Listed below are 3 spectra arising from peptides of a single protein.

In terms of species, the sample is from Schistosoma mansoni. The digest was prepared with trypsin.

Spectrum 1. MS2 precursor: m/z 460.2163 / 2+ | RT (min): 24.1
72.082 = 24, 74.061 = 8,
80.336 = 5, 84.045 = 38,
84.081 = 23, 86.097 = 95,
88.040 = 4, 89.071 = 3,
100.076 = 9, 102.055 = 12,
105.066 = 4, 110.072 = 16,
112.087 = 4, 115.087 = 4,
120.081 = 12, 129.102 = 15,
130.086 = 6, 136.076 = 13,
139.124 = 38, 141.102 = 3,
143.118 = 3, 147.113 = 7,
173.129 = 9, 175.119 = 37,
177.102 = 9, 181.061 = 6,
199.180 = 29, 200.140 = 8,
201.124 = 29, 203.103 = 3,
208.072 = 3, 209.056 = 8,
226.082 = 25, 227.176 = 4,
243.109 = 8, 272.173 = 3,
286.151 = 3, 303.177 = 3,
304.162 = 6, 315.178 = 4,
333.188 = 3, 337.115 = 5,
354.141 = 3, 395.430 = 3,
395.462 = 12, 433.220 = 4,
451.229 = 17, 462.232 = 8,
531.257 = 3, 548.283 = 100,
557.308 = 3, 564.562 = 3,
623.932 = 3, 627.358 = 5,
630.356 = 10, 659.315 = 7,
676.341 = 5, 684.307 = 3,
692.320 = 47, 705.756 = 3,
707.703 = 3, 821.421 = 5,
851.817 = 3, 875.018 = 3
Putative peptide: ENQPFER
How sure: confident, 99%
Not ruled out: none close
Fragment assignments: 84.045 = immonium E-H2O; 102.055 = a1; 112.087 = immonium R-NH3; 120.081 = immonium F; 175.119 = y1; 226.082 = b2-H2O; 286.151 = y2-H2O; 304.162 = y2; 354.141 = b3-H2O; 433.220 = y3-H2O; 451.229 = y3; 531.257 = y4-NH3; 548.283 = y4; 659.315 = y5-NH3; 676.341 = y5

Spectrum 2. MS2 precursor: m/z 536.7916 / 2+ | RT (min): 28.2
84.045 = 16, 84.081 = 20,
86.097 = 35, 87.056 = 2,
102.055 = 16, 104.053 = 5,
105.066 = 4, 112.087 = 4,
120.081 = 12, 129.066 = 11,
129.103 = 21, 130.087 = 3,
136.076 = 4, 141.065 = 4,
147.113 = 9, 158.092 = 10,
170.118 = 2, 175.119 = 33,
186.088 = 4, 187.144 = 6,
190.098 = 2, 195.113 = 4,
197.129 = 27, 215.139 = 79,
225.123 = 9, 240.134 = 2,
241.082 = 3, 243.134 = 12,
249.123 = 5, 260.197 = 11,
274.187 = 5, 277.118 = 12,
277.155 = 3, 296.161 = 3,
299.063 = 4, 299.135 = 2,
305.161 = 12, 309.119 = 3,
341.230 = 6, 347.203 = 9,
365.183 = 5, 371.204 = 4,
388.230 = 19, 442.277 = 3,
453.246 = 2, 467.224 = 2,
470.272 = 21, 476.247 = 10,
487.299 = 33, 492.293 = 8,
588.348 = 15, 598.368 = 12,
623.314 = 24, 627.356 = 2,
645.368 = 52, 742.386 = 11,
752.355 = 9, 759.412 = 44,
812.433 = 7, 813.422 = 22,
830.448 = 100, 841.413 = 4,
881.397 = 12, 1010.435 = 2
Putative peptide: EIANGTVNVR
How sure: confident, 99%
Not ruled out: none close
Fragment assignments: 84.045 = immonium E-H2O; 86.097 = immonium L/I; 87.056 = immonium N; 102.055 = a1; 112.087 = immonium R-NH3; 158.092 = y1-NH3; 175.119 = y1; 186.088 = internal AN; 215.139 = a2; 225.123 = b2-H2O; 243.134 = b2; 274.187 = y2; 296.161 = b3-H2O; 371.204 = y3-NH3; 388.230 = y3; 467.224 = b5-H2O; 470.272 = y4-NH3; 487.299 = y4; 588.348 = y5; 627.356 = y6-H2O; 645.368 = y6; 742.386 = y7-NH3; 759.412 = y7; 812.433 = y8-H2O; 813.422 = y8-NH3; 830.448 = y8
Likely co-fragmented peptide: RLAEKEEEFEATR (3+, m/z 536.61): 341.230 = b3; 347.203 = y3; 476.247 = y4; 598.368 = b5; 623.314 = y5; 752.355 = y6; 881.397 = y7

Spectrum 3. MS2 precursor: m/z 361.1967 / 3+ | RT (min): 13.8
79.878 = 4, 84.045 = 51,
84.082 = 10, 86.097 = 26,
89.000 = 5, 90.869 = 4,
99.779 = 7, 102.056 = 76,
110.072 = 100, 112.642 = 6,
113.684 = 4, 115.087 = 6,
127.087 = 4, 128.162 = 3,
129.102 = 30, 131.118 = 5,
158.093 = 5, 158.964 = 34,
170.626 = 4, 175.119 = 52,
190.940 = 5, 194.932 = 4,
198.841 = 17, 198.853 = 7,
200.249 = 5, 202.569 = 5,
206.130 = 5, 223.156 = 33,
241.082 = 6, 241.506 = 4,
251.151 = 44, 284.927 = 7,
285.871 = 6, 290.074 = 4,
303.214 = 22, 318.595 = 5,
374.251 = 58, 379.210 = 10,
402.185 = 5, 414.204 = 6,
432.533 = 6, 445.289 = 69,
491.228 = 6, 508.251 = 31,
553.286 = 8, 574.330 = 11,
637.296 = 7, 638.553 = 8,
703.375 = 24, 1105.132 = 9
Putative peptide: HIQEEAAKR
How sure: confident, 99%
Not ruled out: none close
Fragment assignments: 84.045 = immonium E-H2O; 84.082 = immonium K-NH3; 86.097 = immonium L/I; 102.056 = immonium E; 110.072 = immonium H; 158.093 = y1-NH3; 175.119 = y1; 223.156 = a2; 251.151 = b2; 303.214 = y2; 374.251 = y3; 379.210 = b3; 445.289 = y4; 491.228 = b4-NH3; 508.251 = b4; 574.330 = y5; 637.296 = b5; 703.375 = y6

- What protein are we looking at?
  threonine--tRNA ligase (A0A5K4F761).

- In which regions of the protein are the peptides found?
  ENQPFER (183-189), HIQEEAAKR (284-292), EIANGTVNVR (682-691).

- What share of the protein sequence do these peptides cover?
  26/725 residues (4%).